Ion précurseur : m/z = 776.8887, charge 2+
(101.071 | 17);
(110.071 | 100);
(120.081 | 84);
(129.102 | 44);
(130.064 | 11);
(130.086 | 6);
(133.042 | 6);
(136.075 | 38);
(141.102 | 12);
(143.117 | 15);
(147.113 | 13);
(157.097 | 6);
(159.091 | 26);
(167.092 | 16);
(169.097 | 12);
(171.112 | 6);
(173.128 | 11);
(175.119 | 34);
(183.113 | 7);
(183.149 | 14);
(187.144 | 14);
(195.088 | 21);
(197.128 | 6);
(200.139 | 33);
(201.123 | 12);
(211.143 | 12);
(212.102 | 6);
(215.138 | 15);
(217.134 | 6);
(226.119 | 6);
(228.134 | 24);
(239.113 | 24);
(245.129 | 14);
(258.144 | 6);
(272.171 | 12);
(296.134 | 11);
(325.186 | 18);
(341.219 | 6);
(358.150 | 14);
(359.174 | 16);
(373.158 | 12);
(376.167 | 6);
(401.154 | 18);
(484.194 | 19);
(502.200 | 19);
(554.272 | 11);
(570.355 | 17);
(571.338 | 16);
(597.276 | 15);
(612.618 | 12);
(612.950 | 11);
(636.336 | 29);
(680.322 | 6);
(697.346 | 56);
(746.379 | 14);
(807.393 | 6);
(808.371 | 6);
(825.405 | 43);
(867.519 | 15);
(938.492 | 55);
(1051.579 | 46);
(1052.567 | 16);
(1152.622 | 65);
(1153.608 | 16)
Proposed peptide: [Carbamyl]-YGHTLIQPFMFR [0.85]; else something else [0.15]
Modifications: carbamylation on the N-terminus
Elemental formula: C73H105N19O17S
Calculated mass: 1551.7657 Da
Backbone bonds with an ion: 6 of 11
From protein: Myeloperoxidase (MPO, P05164)
Neutral mass: 1551.763 Da
Residues whose order the peaks leave open: Y1-H3, P8-F11
Fragment assignments: Imm-Q 101.071; Imm-H 110.071; Imm-F 120.081; Imm-Y 136.075; GH-CO internal 167.092; y1 175.119; TL-CO internal 187.144; GH internal 195.088; TL-H2O internal 197.128; TL internal 215.138; PF-CO internal 217.134; QP internal 226.119; HT internal 239.113; PF internal 245.129; GHT internal 296.134; a3 373.158; PFM internal 376.167; b3 401.154; b4-H2O 484.194; b4 502.200; b5-H2O 597.276; y10-H2O^2+ 636.336; y5-NH3 680.322; y5 697.346; y6-NH3 808.371; y6 825.405; y7 938.492; y8 1051.579; y9 1152.622

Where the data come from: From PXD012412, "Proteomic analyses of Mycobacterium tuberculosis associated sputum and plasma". Organisms in this study: Mycobacterium tuberculosis and Homo sapiens. Recorded for this sample: extract: FASP tryptic digest. Digestion enzyme: trypsin. Spectra were recorded on Q Exactive using HCD fragmentation.